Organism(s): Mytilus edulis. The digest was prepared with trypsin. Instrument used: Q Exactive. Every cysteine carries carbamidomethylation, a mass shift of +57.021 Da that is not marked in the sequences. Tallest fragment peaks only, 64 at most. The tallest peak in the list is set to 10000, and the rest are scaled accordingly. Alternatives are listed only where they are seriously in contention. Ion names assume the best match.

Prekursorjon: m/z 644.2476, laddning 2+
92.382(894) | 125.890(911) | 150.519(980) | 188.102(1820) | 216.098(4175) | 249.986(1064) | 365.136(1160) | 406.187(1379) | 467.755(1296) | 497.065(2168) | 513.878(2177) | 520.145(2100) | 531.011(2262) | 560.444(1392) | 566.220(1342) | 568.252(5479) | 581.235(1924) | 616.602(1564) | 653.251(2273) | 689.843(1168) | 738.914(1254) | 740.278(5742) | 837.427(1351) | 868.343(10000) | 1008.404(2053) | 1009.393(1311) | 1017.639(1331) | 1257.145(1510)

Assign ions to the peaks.
a2 (188.102), b2 (216.098), y3 (406.187), y4 (566.220), y5 (653.251), y6 (740.278), y8 (868.343), y10-64 (1008.404)

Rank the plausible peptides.
#1 NTGM(+15.99)GASSCCAR, 0.99

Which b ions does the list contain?
b2.